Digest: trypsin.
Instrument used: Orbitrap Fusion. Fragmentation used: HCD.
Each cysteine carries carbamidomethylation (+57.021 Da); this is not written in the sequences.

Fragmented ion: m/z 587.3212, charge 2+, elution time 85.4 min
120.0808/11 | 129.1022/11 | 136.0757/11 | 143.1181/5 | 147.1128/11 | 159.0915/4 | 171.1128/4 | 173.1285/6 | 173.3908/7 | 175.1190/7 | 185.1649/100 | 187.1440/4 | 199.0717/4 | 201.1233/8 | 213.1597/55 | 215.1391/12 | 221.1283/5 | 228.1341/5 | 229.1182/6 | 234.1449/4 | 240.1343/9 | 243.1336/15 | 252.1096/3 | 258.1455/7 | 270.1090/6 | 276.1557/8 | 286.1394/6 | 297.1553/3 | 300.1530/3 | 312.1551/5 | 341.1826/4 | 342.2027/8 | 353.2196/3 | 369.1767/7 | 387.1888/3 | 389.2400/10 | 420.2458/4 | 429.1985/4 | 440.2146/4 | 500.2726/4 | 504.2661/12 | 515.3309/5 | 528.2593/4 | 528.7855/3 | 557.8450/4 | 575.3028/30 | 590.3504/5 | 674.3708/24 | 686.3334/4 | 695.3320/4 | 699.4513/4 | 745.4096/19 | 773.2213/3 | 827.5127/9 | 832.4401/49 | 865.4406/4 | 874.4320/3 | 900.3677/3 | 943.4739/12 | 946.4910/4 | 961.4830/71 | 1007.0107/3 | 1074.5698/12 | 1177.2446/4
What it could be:
* VLESAVADLEK (almost certain)
Elemental formula: C51H88N12O19
Theoretical neutral mass: 1172.6289 Da
Mass error: -0.9 ppm
Intensity explained: 74%
Precursor neutral mass: 1172.628 Da
Stretches of unproven order: none
Peak assignments:
y1 +K: 147.1128
y2 +E: 276.1557
y3 +L: 389.2400
y4 +D: 504.2661
y5 +A: 575.3028
y6 +V: 674.3708
y7 +A: 745.4096
y8 +S: 832.4401
y9 +E: 961.4830
y10 +L: 1074.5698
b2 +VL: 213.1597
b3 +E: 342.2027
b5 +SA: 500.2726
y1-18: 129.1022
y2-18: 258.1455
y9-18: 943.4739
y10-18^2: 528.7855
a2: 185.1649
int. AV-28: 143.1181
int. AV: 171.1128
int. DL-28: 201.1233
int. LE-28: 215.1391
int. DL: 229.1182
int. LE: 243.1336
int. VAD: 286.1394
int. ADL: 300.1530
int. ESAV: 387.1888
int. ADLE: 429.1985